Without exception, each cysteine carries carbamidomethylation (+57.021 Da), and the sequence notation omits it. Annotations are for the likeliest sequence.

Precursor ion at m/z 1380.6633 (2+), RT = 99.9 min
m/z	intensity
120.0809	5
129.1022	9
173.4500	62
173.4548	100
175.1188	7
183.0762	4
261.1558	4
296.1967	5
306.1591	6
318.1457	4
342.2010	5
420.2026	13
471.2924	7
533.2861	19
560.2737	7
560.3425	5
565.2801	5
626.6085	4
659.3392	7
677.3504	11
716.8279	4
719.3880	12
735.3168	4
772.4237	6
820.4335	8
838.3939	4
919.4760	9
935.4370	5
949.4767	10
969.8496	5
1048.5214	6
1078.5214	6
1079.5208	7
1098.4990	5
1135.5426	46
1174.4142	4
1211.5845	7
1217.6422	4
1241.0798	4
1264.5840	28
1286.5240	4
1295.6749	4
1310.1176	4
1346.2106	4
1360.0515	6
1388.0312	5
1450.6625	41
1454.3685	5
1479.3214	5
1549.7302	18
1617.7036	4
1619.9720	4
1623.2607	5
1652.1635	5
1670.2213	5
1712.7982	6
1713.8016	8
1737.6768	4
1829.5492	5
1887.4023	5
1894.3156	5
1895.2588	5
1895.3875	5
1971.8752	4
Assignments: 175.1188 [y1], 306.1591 [y2], 420.2026 [y3], 533.2861 [y4], 719.3880 [y6], 820.4335 [y7], 949.4767 [y8], 1078.5214 [y9], 1135.5426 [y10], 1264.5840 [y11], 1450.6625 [y12], 1549.7302 [y13], 1712.7982 [y14], 677.3504 [b6], 919.4760 [b8], 1048.5214 [b9], 1211.5845 [b10], 716.8279 [y12-H2O++], 1098.4990 [y18-NH3++], 296.1967 [b3-H2O], 659.3392 [b6-H2O], 772.4237 [b7-H2O], 120.0809 [imm F], 1079.5208 [y9 isotope], 1713.8016 [y14 isotope]
Best hit: VITFSELEEYVWEGEETSVLNMR
Confidence in the match: 0.99
Mods: none
Chemical formula: C123H186N28O42S
Mass error: +4.4 ppm
Cleavages seen: 15 of 22
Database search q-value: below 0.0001
Taxon: Sulfurospirillum multivorans
Measured neutral mass: 2759.312 Da
Order taken from the database: V1-E6, L7-E8, S18-V19

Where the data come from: Species listed for the study: Sulfurospirillum multivorans and Sulfurospirillum cavolei NBRC 109482. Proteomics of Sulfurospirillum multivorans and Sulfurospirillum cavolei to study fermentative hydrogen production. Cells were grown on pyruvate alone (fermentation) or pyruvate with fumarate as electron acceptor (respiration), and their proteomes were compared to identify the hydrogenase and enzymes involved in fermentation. Sample details: material: cells; extract: crude extract, short SDS gel cleanup. The proteins had been digested by trypsin. Spectra were acquired by HCD fragmentation; the instrument was Orbitrap Fusion.